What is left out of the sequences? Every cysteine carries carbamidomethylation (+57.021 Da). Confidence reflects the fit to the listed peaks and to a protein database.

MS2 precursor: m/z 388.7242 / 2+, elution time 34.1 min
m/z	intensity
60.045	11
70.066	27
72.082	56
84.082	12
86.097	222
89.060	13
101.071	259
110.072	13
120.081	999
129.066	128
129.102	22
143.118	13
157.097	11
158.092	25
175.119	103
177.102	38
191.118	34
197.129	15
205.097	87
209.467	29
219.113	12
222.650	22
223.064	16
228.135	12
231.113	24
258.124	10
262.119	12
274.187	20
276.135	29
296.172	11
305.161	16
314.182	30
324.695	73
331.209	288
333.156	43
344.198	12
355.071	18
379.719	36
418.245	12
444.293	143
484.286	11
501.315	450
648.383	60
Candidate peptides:
1) GAFGIGVR - 65%
2) GAFGLGVR - 35%
The sequence fits with Ile and with Leu.
Peak annotations under the best match:
m/z 120.081: imm F
m/z 501.315: y5+
m/z 331.209: y3+
m/z 101.071: a2+
m/z 86.097: imm L/I
m/z 444.293: y4+
m/z 129.066: b2+
m/z 175.119: y1+
m/z 205.097: int. FG
m/z 324.695: y6++
m/z 648.383: y6+
m/z 72.082: imm V
m/z 333.156: b4+
m/z 177.102: int. FG-CO
m/z 379.719: prec-H2O++
m/z 191.118: int. AF-CO
m/z 314.182: y3-NH3+
m/z 276.135: b3+
m/z 158.092: y1-NH3+
m/z 222.650: y4++
m/z 129.102: int. GV-CO
m/z 274.187: y2+
m/z 305.161: a4+
m/z 219.113: int. AF
m/z 228.135: int. GIG
m/z 484.286: y5-NH3+
m/z 157.097: int. GV
m/z 258.124: b3-H2O+

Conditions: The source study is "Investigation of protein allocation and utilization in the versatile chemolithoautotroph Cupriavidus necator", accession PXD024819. Source species: Cupriavidus necator H16. Sample details: strain: H16 (DSM 428); genome: GCA_000009285.2; material: whole cells; setting: chemostat steady state; medium: minimal medium, ammonium limitation (fructose carbon source); dilution rate: 0.25 per hour. Proteins were subjected to digestion with trypsin. Data were collected with HCD fragmentation on Q Exactive HF.